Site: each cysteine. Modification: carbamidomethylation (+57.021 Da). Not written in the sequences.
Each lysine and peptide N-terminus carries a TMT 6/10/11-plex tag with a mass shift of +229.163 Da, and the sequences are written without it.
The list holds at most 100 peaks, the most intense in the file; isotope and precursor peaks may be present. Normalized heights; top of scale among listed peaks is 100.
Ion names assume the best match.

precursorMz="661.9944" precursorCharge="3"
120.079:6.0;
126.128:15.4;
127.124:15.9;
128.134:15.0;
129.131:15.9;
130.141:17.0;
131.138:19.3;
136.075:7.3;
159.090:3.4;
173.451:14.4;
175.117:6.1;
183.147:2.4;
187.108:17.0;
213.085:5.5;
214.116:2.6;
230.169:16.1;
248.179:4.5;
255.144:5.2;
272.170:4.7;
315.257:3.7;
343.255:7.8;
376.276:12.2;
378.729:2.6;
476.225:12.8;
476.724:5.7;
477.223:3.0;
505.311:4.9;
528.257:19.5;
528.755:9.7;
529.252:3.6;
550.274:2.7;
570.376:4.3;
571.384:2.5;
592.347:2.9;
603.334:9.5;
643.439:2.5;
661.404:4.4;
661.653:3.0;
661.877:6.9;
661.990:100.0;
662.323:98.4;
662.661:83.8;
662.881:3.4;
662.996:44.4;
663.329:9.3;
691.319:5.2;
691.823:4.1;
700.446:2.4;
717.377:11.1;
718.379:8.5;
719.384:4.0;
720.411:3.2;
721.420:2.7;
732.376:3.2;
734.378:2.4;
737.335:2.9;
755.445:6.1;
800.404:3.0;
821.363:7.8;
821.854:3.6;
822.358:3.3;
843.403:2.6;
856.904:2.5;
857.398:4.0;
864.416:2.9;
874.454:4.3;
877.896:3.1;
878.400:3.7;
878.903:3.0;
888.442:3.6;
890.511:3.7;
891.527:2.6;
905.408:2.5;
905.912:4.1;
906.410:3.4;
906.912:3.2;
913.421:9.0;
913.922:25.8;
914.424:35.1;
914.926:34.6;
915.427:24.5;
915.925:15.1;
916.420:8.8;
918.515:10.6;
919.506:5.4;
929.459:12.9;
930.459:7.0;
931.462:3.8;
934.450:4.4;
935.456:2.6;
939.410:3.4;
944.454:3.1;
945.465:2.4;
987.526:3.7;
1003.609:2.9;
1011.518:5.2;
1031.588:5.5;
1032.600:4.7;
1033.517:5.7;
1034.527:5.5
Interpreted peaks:
120.079,immonium F
126.128,tag reporter
127.124,tag reporter
128.134,tag reporter
129.131,tag reporter
130.141,tag reporter
131.138,tag reporter
175.117,y1
230.169,cleaved tag
255.144,y2-NH3
272.170,y2
315.257,a1
343.255,b1
603.334,b3
661.990,p^3+
662.323,p^3+ 13C
662.661,p^3+ 13C2
662.996,p^3+ 13C3
691.319,y12^2+
691.823,y12^2+ 13C
717.377,b4
718.379,b4 13C
719.384,b4 13C2
732.376,y6
821.363,y14^2+
934.450,y8
935.456,y8 13C
1033.517,y9
1034.527,y9 13C
Proposed sequence: IMENPDVAMAFQNPR with a sodium ion in place of a proton (+21.982 Da); the site is not settled
Certainty: 90%

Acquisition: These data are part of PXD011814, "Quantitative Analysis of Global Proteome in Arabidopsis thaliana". Source organism: Arabidopsis thaliana. Recorded for this sample: material: seedling. Proteolysis was carried out with trypsin. Precursors were fragmented using HCD; instrument: Q Exactive.